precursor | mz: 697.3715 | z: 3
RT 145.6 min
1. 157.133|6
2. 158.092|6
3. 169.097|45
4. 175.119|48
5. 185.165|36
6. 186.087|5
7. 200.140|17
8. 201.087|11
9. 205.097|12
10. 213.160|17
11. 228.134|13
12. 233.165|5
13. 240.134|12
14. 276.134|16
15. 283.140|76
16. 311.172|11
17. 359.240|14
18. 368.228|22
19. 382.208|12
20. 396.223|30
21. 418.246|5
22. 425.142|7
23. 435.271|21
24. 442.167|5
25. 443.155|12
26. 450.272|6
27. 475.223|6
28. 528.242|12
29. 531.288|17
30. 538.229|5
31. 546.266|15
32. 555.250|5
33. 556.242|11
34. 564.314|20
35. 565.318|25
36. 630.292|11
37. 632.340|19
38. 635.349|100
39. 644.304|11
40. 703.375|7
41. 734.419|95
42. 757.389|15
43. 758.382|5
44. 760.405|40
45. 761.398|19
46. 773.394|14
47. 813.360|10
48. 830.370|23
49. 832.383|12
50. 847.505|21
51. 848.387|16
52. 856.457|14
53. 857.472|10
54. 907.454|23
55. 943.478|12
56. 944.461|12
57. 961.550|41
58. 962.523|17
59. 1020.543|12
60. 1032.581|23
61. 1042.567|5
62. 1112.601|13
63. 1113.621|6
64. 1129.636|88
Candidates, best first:
1) SGGSNGIGFAIPANLVAEFLR, almost certain
Mods: none | Elemental formula: C94H148N26O28 | Explained intensity: 68% | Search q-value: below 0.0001 | Source protein: Periplasmic serine protease, DO/DeqQ family (SPO0514, Q5LW29) | Organism: Ruegeria pomeroyi | Precursor neutral mass: 2089.093 Da
Peak labels: 158.092 y1-NH3+; 169.097 int(PA); 175.119 y1+; 185.165 int(LV-CO); 186.087 int(AN); 200.140 int(NL-CO); 201.087 int(AE); 205.097 int(GF); 213.160 int(LV); 228.134 int(NL); 276.134 int(GFA); 283.140 int(PAN); 396.223 int(IPAN); 418.246 y3-NH3+; 435.271 y3+; 442.167 b6-H2O+; 443.155 b6-NH3+; 555.250 b7-H2O+; 556.242 b7-NH3+; 564.314 y4+; 565.318 y10++; 630.292 b8+; 635.349 y5+; 734.419 y6+; 830.370 b10-H2O+; 847.505 y7+; 848.387 b10+; 961.550 y8+; 1032.581 y9+; 1112.601 y10-NH3+; 1129.636 y10+

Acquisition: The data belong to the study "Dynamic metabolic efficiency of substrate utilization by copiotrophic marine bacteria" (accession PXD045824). Species in the dataset: Alteromonas macleodii and Ruegeria pomeroyi DSS-3. Recorded for this sample: strain: DSS-3; material: cells; medium: acetate. Proteolytic enzyme: trypsin. The peptides were measured on Orbitrap Fusion.